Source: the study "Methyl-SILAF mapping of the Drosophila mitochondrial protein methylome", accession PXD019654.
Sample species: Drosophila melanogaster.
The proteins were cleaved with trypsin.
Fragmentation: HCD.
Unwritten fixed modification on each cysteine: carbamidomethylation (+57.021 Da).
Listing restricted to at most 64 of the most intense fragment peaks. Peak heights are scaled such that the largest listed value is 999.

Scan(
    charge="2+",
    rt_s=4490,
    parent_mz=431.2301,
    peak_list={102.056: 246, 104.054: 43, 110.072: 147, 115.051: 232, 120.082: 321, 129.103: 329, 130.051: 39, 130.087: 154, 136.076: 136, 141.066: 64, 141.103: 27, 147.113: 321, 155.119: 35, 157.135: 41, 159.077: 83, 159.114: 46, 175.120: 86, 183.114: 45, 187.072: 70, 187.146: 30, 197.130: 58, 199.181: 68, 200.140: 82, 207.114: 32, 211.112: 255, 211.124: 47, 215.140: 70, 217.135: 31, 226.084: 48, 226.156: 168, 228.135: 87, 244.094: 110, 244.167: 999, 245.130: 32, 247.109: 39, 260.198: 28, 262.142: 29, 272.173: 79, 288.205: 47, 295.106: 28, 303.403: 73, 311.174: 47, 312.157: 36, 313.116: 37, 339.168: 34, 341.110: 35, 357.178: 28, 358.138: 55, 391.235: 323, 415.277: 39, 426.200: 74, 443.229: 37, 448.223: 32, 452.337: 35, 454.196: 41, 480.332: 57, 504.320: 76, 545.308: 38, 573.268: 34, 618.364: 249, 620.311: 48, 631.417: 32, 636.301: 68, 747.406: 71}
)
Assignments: 147.113 = y1, 244.167 = y2, 391.235 = y3, 504.320 = y4, 618.364 = y5, 747.406 = y6, 115.051 = b2, 244.094 = b3, 358.138 = b4, 129.103 = y1-H2O, 130.087 = y1-NH3, 226.156 = y2-H2O, 226.084 = b3-H2O, 341.110 = b4-NH3, 454.196 = b5-NH3, 159.077 = internal GE-CO, 187.072 = internal GE, 200.140 = internal NI-CO, 217.135 = internal FP-CO, 228.135 = internal NI, 245.130 = internal FP, 339.168 = internal ENI-H2O, 357.178 = internal ENI, 102.056 = imm(E), 120.082 = imm(F)
Best candidate: GGENIFPK 99%
Modified residues: none
Monoisotopic mass: 860.4392 Da
Mass error: +7.5 ppm
Intensity explained: 66%
Backbone bonds with an ion: 6 of 7
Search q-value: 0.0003
Observed mass: 860.446 Da